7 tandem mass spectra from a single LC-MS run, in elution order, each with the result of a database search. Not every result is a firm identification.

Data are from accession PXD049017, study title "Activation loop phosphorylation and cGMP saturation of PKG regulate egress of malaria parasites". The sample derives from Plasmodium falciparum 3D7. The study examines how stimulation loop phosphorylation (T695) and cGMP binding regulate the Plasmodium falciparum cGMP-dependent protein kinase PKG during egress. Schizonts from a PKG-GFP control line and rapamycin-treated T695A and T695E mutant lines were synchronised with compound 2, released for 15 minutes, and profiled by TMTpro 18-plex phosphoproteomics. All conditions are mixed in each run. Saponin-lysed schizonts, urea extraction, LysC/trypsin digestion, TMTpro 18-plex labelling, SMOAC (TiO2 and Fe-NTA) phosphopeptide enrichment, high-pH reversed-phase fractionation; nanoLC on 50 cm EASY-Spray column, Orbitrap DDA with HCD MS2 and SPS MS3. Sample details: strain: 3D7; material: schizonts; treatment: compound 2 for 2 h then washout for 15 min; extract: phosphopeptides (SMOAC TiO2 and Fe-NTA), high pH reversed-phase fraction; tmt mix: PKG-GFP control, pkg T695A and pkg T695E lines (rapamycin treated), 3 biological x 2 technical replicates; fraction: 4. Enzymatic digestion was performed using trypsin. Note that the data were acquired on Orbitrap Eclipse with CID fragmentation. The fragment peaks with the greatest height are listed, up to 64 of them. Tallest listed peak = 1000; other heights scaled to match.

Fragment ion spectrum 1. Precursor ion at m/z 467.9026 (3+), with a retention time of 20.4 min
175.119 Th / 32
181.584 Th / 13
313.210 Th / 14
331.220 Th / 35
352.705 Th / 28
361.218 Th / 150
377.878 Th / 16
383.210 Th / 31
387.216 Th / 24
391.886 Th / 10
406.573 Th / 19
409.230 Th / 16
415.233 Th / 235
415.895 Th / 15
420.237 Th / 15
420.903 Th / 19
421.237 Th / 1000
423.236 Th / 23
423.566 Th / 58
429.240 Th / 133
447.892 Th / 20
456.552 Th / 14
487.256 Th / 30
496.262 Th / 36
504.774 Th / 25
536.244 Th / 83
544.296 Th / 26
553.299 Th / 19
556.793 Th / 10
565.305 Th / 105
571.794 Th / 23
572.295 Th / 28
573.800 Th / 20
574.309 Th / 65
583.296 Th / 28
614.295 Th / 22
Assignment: [TMTpro]-RENS[Phospho]AERR
Confidence: 90%
Peak annotations:
175.119 Th / 32 y1
181.584 Th / 13 ?
313.210 Th / 14 y2-H2O
331.220 Th / 35 y2
352.705 Th / 28 b3(2+)
361.218 Th / 150 ?
377.878 Th / 16 ?
383.210 Th / 31 ?
387.216 Th / 24 b4-H3PO4(2+)
391.886 Th / 10 ?
406.573 Th / 19 ?
409.230 Th / 16 ?
415.233 Th / 235 ?
415.895 Th / 15 ?
420.237 Th / 15 ?
420.903 Th / 19 ?
421.237 Th / 1000 ?
423.236 Th / 23 ?
423.566 Th / 58 ?
429.240 Th / 133 ?
447.892 Th / 20 ?
456.552 Th / 14 ?
487.256 Th / 30 b6-H3PO4(2+)
496.262 Th / 36 ?
504.774 Th / 25 ?
536.244 Th / 83 b6(2+)
544.296 Th / 26 ?
553.299 Th / 19 ?
556.793 Th / 10 ?
565.305 Th / 105 b7-H3PO4(2+)
571.794 Th / 23 ?
572.295 Th / 28 ?
573.800 Th / 20 ?
574.309 Th / 65 ?
583.296 Th / 28 ?
614.295 Th / 22 b7(2+)

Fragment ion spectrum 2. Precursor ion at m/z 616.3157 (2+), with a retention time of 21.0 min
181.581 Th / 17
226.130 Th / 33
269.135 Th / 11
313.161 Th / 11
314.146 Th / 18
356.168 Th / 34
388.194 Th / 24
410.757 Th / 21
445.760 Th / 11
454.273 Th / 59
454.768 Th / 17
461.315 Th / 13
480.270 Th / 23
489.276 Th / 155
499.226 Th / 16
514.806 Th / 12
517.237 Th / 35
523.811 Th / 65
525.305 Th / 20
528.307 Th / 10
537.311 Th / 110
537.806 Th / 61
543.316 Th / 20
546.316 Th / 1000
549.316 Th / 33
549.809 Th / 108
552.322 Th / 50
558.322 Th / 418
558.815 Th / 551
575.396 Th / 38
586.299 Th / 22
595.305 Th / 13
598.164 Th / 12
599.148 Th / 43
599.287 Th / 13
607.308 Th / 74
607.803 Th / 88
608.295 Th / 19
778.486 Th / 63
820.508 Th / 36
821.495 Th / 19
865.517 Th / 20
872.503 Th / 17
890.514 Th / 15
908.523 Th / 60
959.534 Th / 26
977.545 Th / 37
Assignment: [TMTpro]-RREGSS[Phospho]R
Confidence: 90%
Peak annotations:
181.581 Th / 17 ?
226.130 Th / 33 ?
269.135 Th / 11 ?
313.161 Th / 11 ?
314.146 Th / 18 ?
356.168 Th / 34 ?
388.194 Th / 24 y4-H3PO4
410.757 Th / 21 ?
445.760 Th / 11 b5(2+)
454.273 Th / 59 ?
454.768 Th / 17 ?
461.315 Th / 13 b1
480.270 Th / 23 b6-H3PO4(2+)
489.276 Th / 155 ?
499.226 Th / 16 ?
514.806 Th / 12 ?
517.237 Th / 35 y5-H3PO4
523.811 Th / 65 ?
525.305 Th / 20 ?
528.307 Th / 10 ?
537.311 Th / 110 ?
537.806 Th / 61 ?
543.316 Th / 20 ?
546.316 Th / 1000 ?
549.316 Th / 33 ?
549.809 Th / 108 ?
552.322 Th / 50 ?
558.322 Th / 418 ?
558.815 Th / 551 ?
575.396 Th / 38 ?
586.299 Th / 22 ?
595.305 Th / 13 ?
598.164 Th / 12 ?
599.148 Th / 43 ?
599.287 Th / 13 ?
607.308 Th / 74 precursor-H2O(2+)
607.803 Th / 88 precursor-NH3(2+)
608.295 Th / 19 ?
778.486 Th / 63 ?
820.508 Th / 36 ?
821.495 Th / 19 ?
865.517 Th / 20 ?
872.503 Th / 17 b5-H2O
890.514 Th / 15 b5
908.523 Th / 60 ?
959.534 Th / 26 b6-H3PO4
977.545 Th / 37 ?

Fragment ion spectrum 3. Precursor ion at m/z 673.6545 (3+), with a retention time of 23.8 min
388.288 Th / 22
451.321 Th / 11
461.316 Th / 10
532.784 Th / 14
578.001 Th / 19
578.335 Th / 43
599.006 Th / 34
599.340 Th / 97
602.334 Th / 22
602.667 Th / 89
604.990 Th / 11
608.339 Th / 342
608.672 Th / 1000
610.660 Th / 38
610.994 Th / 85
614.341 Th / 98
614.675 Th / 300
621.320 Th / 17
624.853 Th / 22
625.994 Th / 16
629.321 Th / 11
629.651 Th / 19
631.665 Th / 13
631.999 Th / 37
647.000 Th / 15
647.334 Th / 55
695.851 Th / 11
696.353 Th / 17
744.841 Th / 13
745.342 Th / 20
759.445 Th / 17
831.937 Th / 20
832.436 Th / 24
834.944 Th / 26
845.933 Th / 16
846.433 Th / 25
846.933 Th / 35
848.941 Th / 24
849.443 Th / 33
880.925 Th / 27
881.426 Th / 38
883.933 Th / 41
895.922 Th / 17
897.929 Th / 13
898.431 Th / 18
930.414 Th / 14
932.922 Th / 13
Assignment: [TMTpro]-RS[Phospho]QTC[Carbamidomethyl]S[Phospho]NNRK[TMTpro]
Confidence: 70%
Other contenders: [TMTpro]-RSQT[Phospho]C[Carbamidomethyl]S[Phospho]NNRK[TMTpro], probability 15%
Peak annotations under the best match:
388.288 Th / 22 ?
451.321 Th / 11 y1
461.316 Th / 10 b1
532.784 Th / 14 y6-H3PO4(2+)
578.001 Th / 19 ?
578.335 Th / 43 ?
599.006 Th / 34 ?
599.340 Th / 97 ?
602.334 Th / 22 ?
602.667 Th / 89 ?
604.990 Th / 11 ?
608.339 Th / 342 ?
608.672 Th / 1000 ?
610.660 Th / 38 ?
610.994 Th / 85 ?
614.341 Th / 98 ?
614.675 Th / 300 ?
621.320 Th / 17 ?
624.853 Th / 22 ?
625.994 Th / 16 ?
629.321 Th / 11 ?
629.651 Th / 19 ?
631.665 Th / 13 ?
631.999 Th / 37 ?
647.000 Th / 15 ?
647.334 Th / 55 y8-H3PO4(2+)
695.851 Th / 11 ?
696.353 Th / 17 ?
744.841 Th / 13 ?
745.342 Th / 20 ?
759.445 Th / 17 b4-H3PO4
831.937 Th / 20 ?
832.436 Th / 24 ?
834.944 Th / 26 ?
845.933 Th / 16 ?
846.433 Th / 25 ?
846.933 Th / 35 ?
848.941 Th / 24 ?
849.443 Th / 33 ?
880.925 Th / 27 ?
881.426 Th / 38 ?
883.933 Th / 41 ?
895.922 Th / 17 ?
897.929 Th / 13 ?
898.431 Th / 18 ?
930.414 Th / 14 ?
932.922 Th / 13 ?

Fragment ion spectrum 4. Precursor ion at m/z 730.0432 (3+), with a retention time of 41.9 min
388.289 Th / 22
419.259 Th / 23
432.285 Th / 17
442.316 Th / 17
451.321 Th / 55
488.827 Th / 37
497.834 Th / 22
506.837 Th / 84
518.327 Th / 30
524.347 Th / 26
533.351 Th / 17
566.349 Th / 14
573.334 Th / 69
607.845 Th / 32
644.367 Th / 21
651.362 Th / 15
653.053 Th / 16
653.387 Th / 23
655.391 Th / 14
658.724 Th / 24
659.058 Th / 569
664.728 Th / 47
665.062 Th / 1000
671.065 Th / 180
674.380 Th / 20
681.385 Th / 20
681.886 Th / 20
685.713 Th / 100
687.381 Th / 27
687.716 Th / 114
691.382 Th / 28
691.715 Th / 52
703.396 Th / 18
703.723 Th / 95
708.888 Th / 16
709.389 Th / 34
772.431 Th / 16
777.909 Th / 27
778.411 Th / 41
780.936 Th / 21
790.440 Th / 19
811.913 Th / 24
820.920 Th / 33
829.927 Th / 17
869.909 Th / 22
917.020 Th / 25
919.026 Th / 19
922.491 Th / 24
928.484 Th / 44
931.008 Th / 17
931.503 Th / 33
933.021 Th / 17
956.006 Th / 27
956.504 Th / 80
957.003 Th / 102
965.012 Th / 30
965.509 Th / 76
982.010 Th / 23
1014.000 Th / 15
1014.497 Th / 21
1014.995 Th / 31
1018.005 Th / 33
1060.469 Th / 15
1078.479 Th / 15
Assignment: [TMTpro]-NVSS[Phospho]EC[Carbamidomethyl]DEK[TMTpro]K[TMTpro]
Confidence: 45%
Other contenders: [TMTpro]-NVS[Phospho]SEC[Carbamidomethyl]DEK[TMTpro]K[TMTpro], probability 45%
Peak annotations under the best match:
388.289 Th / 22 ?
419.259 Th / 23 b1
432.285 Th / 17 ?
442.316 Th / 17 y2(2+)
451.321 Th / 55 y1
488.827 Th / 37 ?
497.834 Th / 22 y3-H2O(2+)
506.837 Th / 84 y3(2+)
518.327 Th / 30 b2
524.347 Th / 26 ?
533.351 Th / 17 ?
566.349 Th / 14 ?
573.334 Th / 69 ?
607.845 Th / 32 ?
644.367 Th / 21 y5(2+)
651.362 Th / 15 ?
653.053 Th / 16 ?
653.387 Th / 23 ?
655.391 Th / 14 ?
658.724 Th / 24 ?
659.058 Th / 569 ?
664.728 Th / 47 ?
665.062 Th / 1000 ?
671.065 Th / 180 ?
674.380 Th / 20 b4-H3PO4
681.385 Th / 20 ?
681.886 Th / 20 ?
685.713 Th / 100 ?
687.381 Th / 27 ?
687.716 Th / 114 ?
691.382 Th / 28 ?
691.715 Th / 52 ?
703.396 Th / 18 ?
703.723 Th / 95 ?
708.888 Th / 16 y6(2+)
709.389 Th / 34 ?
772.431 Th / 16 ?
777.909 Th / 27 ?
778.411 Th / 41 ?
780.936 Th / 21 ?
790.440 Th / 19 ?
811.913 Th / 24 ?
820.920 Th / 33 ?
829.927 Th / 17 ?
869.909 Th / 22 ?
917.020 Th / 25 ?
919.026 Th / 19 ?
922.491 Th / 24 ?
928.484 Th / 44 ?
931.008 Th / 17 ?
931.503 Th / 33 ?
933.021 Th / 17 ?
956.006 Th / 27 ?
956.504 Th / 80 ?
957.003 Th / 102 ?
965.012 Th / 30 ?
965.509 Th / 76 ?
982.010 Th / 23 ?
1014.000 Th / 15 ?
1014.497 Th / 21 ?
1014.995 Th / 31 ?
1018.005 Th / 33 ?
1060.469 Th / 15 ?
1078.479 Th / 15 b7-H3PO4

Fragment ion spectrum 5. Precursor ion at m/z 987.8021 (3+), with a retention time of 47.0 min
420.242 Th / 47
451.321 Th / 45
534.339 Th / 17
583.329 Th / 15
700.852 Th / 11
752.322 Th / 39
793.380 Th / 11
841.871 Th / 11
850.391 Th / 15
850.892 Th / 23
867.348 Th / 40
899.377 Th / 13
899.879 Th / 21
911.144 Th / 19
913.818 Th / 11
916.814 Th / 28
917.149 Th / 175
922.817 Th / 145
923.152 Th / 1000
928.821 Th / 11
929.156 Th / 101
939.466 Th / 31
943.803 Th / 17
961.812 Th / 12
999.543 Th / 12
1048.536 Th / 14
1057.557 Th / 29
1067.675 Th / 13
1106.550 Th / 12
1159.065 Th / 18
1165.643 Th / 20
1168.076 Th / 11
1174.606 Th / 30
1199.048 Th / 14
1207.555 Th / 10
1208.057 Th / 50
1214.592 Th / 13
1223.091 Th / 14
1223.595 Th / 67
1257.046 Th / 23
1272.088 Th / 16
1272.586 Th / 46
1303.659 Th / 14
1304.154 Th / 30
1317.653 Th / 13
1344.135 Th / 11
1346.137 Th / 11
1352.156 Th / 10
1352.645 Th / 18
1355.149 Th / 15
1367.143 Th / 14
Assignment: [TMTpro]-NGC[Carbamidomethyl]DDTK[TMTpro]S[Phospho]DDS[Phospho]K[TMTpro]DK[TMTpro]
Confidence: 70%
Other contenders: [TMTpro]-NGC[Carbamidomethyl]DDT[Phospho]K[TMTpro]SDDS[Phospho]K[TMTpro]DK[TMTpro], probability 20%
Peak annotations under the best match:
420.242 Th / 47 ?
451.321 Th / 45 y1
534.339 Th / 17 y4-H3PO4(2+)
583.329 Th / 15 y4(2+)
700.852 Th / 11 ?
752.322 Th / 39 ?
793.380 Th / 11 ?
841.871 Th / 11 ?
850.391 Th / 15 ?
850.892 Th / 23 ?
867.348 Th / 40 ?
899.377 Th / 13 ?
899.879 Th / 21 ?
911.144 Th / 19 ?
913.818 Th / 11 ?
916.814 Th / 28 ?
917.149 Th / 175 ?
922.817 Th / 145 ?
923.152 Th / 1000 ?
928.821 Th / 11 ?
929.156 Th / 101 ?
939.466 Th / 31 ?
943.803 Th / 17 ?
961.812 Th / 12 ?
999.543 Th / 12 y9-H3PO4(2+)
1048.536 Th / 14 y9(2+)
1057.557 Th / 29 ?
1067.675 Th / 13 y4-H3PO4
1106.550 Th / 12 ?
1159.065 Th / 18 ?
1165.643 Th / 20 y4
1168.076 Th / 11 ?
1174.606 Th / 30 ?
1199.048 Th / 14 ?
1207.555 Th / 10 ?
1208.057 Th / 50 ?
1214.592 Th / 13 ?
1223.091 Th / 14 y13-H3PO4(2+)
1223.595 Th / 67 ?
1257.046 Th / 23 ?
1272.088 Th / 16 y13(2+)
1272.586 Th / 46 y13(2+) iso1
1303.659 Th / 14 ?
1304.154 Th / 30 ?
1317.653 Th / 13 ?
1344.135 Th / 11 ?
1346.137 Th / 11 ?
1352.156 Th / 10 ?
1352.645 Th / 18 ?
1355.149 Th / 15 ?
1367.143 Th / 14 ?

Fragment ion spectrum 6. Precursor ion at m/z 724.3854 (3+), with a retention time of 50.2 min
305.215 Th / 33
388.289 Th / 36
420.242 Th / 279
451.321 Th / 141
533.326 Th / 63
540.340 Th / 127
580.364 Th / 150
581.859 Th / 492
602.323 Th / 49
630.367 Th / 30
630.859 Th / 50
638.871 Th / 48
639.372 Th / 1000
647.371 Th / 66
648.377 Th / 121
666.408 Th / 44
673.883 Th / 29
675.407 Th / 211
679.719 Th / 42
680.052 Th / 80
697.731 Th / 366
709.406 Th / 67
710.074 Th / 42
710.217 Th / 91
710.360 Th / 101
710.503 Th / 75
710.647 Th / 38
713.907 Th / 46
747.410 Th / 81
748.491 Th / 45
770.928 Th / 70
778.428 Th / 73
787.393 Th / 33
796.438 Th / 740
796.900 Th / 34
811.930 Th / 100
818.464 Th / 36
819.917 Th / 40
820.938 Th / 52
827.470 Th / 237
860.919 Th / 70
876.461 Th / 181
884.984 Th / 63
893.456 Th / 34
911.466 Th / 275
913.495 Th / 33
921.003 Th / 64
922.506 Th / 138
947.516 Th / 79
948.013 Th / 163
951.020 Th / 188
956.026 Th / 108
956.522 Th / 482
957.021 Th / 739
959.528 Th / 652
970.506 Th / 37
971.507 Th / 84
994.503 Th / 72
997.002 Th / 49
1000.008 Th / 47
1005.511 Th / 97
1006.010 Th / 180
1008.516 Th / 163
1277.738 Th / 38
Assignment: [TMTpro]-DINK[TMTpro]T[Phospho]DSEEK[TMTpro]
Confidence: 99%
Peak annotations:
305.215 Th / 33 intact tag
388.289 Th / 36 ?
420.242 Th / 279 b1
451.321 Th / 141 y1
533.326 Th / 63 b2
540.340 Th / 127 b4(2+)
580.364 Th / 150 y2
581.859 Th / 492 b5-H3PO4(2+)
602.323 Th / 49 ?
630.367 Th / 30 ?
630.859 Th / 50 ?
638.871 Th / 48 ?
639.372 Th / 1000 b6-H3PO4(2+)
647.371 Th / 66 b3
648.377 Th / 121 ?
666.408 Th / 44 ?
673.883 Th / 29 ?
675.407 Th / 211 ?
679.719 Th / 42 ?
680.052 Th / 80 ?
697.731 Th / 366 ?
709.406 Th / 67 y3
710.074 Th / 42 ?
710.217 Th / 91 ?
710.360 Th / 101 ?
710.503 Th / 75 ?
710.647 Th / 38 ?
713.907 Th / 46 y7-H3PO4(2+)
747.410 Th / 81 b8-H3PO4(2+)
748.491 Th / 45 ?
770.928 Th / 70 y8-H3PO4(2+)
778.428 Th / 73 y4-H2O
787.393 Th / 33 b8-H2O(2+)
796.438 Th / 740 y4
796.900 Th / 34 ?
811.930 Th / 100 b9-H3PO4(2+)
818.464 Th / 36 ?
819.917 Th / 40 y8(2+)
820.938 Th / 52 ?
827.470 Th / 237 y9-H3PO4(2+)
860.919 Th / 70 b9(2+)
876.461 Th / 181 y9(2+)
884.984 Th / 63 ?
893.456 Th / 34 y5-H2O
911.466 Th / 275 y5
913.495 Th / 33 ?
921.003 Th / 64 ?
922.506 Th / 138 ?
947.516 Th / 79 ?
948.013 Th / 163 ?
951.020 Th / 188 ?
956.026 Th / 108 ?
956.522 Th / 482 ?
957.021 Th / 739 ?
959.528 Th / 652 ?
970.506 Th / 37 ?
971.507 Th / 84 ?
994.503 Th / 72 y6-H3PO4
997.002 Th / 49 ?
1000.008 Th / 47 ?
1005.511 Th / 97 ?
1006.010 Th / 180 ?
1008.516 Th / 163 ?
1277.738 Th / 38 b6-H3PO4

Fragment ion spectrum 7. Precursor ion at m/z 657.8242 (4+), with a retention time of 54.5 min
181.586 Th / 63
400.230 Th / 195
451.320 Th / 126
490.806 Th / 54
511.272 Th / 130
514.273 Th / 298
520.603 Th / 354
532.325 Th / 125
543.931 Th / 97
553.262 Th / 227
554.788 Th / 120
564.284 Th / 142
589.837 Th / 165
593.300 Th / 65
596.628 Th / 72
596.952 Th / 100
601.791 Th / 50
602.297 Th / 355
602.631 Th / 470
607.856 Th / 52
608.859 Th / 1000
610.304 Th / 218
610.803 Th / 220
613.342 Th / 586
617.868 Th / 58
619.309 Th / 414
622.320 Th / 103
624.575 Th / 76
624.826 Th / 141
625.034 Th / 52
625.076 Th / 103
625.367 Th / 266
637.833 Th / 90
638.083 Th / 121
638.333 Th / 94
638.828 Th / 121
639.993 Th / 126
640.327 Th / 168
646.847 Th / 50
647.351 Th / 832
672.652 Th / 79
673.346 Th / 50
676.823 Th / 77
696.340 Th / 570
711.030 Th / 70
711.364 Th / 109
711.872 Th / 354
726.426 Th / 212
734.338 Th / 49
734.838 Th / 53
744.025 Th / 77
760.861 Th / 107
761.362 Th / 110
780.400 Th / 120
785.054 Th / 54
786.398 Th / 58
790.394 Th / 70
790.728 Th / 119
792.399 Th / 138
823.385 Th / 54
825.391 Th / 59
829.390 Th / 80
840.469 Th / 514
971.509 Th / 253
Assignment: [TMTpro]-K[TMTpro]NET[Phospho]DDEHMNIVNPQR
Confidence: 99%
Peak annotations:
181.586 Th / 63 ?
400.230 Th / 195 y3
451.320 Th / 126 ?
490.806 Th / 54 b3(2+)
511.272 Th / 130 ?
514.273 Th / 298 y4
520.603 Th / 354 ?
532.325 Th / 125 b4-H3PO4(2+)
543.931 Th / 97 ?
553.262 Th / 227 b8(3+)
554.788 Th / 120 y9(2+)
564.284 Th / 142 ?
589.837 Th / 165 b5-H3PO4(2+)
593.300 Th / 65 ?
596.628 Th / 72 ?
596.952 Th / 100 ?
601.791 Th / 50 ?
602.297 Th / 355 ?
602.631 Th / 470 ?
607.856 Th / 52 ?
608.859 Th / 1000 ?
610.304 Th / 218 y10-H2O(2+)
610.803 Th / 220 y10-H2O(2+) iso1
613.342 Th / 586 y5
617.868 Th / 58 ?
619.309 Th / 414 y10(2+)
622.320 Th / 103 ?
624.575 Th / 76 ?
624.826 Th / 141 ?
625.034 Th / 52 ?
625.076 Th / 103 ?
625.367 Th / 266 ?
637.833 Th / 90 ?
638.083 Th / 121 ?
638.333 Th / 94 ?
638.828 Th / 121 b5(2+)
639.993 Th / 126 ?
640.327 Th / 168 ?
646.847 Th / 50 ?
647.351 Th / 832 b6-H3PO4(2+)
672.652 Th / 79 b11(3+)
673.346 Th / 50 ?
676.823 Th / 77 y11(2+)
696.340 Th / 570 b6(2+)
711.030 Th / 70 ?
711.364 Th / 109 ?
711.872 Th / 354 b7-H3PO4(2+)
726.426 Th / 212 y6
734.338 Th / 49 y12(2+)
734.838 Th / 53 y12(2+) iso1
744.025 Th / 77 ?
760.861 Th / 107 b7(2+)
761.362 Th / 110 b7(2+) iso1
780.400 Th / 120 b8-H3PO4(2+)
785.054 Th / 54 ?
786.398 Th / 58 ?
790.394 Th / 70 ?
790.728 Th / 119 ?
792.399 Th / 138 ?
823.385 Th / 54 ?
825.391 Th / 59 ?
829.390 Th / 80 b8(2+)
840.469 Th / 514 y7
971.509 Th / 253 y8